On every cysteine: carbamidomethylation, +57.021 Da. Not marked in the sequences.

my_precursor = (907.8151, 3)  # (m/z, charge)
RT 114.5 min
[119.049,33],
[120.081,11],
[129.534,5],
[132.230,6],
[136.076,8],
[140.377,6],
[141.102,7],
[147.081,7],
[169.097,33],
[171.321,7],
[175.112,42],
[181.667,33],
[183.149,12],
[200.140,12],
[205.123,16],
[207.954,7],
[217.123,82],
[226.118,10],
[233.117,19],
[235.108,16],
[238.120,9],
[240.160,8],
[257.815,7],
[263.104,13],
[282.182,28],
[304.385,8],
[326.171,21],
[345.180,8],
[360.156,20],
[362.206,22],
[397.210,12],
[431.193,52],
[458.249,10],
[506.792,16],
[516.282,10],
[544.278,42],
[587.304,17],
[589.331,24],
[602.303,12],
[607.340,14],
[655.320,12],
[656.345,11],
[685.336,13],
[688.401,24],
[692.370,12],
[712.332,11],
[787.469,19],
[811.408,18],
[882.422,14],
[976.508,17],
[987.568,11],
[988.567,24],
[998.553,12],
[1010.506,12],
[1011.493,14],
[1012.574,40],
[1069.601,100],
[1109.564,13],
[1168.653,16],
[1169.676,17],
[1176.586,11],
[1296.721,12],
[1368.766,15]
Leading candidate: DFPALPLDPSAMVAQVGPQVVNINTK, probability 90%
Modified residues: none
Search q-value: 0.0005
Measured neutral mass: 2720.423 Da
Specificity: one end was not made by the enzyme
Residues the ladder does not order: D1-F2, P6-A14, Q15-V16, P18-Q19, N22-I23, N24-K26
Fragment annotation: 1069.601 (y10) | 431.193 (b4) | 544.278 (b5) | 1012.574 (y9) | 282.182 (internal PAL) | 688.401 (y6) | 589.331 (y5) | 362.206 (y3) | 326.171 (internal PLD) | 360.156 (b3) | 787.469 (y7) | 235.108 (a2) | 506.792 (y9++) | 263.104 (b2) | 1296.721 (y12) | 120.081 (immonium F) | 516.282 (a5) | 345.180 (y3-NH3)

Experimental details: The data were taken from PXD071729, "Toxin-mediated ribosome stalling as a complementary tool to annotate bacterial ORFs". The specimen is from Mycobacterium tuberculosis H37Rv. For digestion, trypsin was used. Source instrument: Orbitrap Eclipse.